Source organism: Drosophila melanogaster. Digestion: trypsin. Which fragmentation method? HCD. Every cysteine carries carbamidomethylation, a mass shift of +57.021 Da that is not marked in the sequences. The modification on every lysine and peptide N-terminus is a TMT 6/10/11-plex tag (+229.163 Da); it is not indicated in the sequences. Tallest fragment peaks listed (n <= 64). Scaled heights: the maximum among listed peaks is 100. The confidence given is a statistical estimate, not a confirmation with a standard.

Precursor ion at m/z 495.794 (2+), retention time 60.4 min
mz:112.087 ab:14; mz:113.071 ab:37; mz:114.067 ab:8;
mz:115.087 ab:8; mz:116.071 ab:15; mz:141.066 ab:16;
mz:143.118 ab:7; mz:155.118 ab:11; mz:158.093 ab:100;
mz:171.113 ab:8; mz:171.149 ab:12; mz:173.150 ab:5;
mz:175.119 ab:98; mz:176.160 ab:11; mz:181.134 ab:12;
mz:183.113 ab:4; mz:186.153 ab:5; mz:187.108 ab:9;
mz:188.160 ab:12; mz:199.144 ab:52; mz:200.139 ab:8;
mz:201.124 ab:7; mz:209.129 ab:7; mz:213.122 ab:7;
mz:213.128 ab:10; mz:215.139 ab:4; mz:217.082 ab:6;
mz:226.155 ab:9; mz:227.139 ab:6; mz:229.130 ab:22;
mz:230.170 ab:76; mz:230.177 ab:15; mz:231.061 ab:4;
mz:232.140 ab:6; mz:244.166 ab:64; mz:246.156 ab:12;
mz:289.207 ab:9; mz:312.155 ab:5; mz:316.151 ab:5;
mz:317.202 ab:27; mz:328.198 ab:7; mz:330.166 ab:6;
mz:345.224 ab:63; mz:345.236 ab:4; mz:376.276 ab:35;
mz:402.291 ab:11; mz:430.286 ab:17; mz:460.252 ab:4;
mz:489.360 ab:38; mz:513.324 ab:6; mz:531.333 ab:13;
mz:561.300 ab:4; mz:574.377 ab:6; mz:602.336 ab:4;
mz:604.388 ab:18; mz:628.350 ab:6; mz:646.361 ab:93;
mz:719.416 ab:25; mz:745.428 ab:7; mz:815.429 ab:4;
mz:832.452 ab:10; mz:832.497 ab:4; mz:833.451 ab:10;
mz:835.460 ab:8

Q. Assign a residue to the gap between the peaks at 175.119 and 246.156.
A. Gap: 71.037 | Match: alanine (A) | Residue mass: 71.037

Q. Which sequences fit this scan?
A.
- SLTDVAR: high

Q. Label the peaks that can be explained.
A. 112.087 = Imm-R-NH3; 143.118 = VA-CO internal; 158.093 = y1-NH3; 171.113 = VA internal; 175.119 = y1; 215.139 = LT internal; 217.082 = TD internal; 229.130 = y2-NH3; 230.170 = whole tag; 246.156 = y2; 289.207 = a1; 312.155 = LTD-H2O internal; 316.151 = TDV internal; 317.202 = b1; 328.198 = y3-NH3; 330.166 = LTD internal; 345.224 = y3; 402.291 = a2; 430.286 = b2; 460.252 = y4; 513.324 = b3-H2O; 531.333 = b3; 561.300 = y5; 628.350 = b4-H2O; 646.361 = b4; 745.428 = b5

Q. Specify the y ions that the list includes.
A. y1, y2, y3, y4 and y5.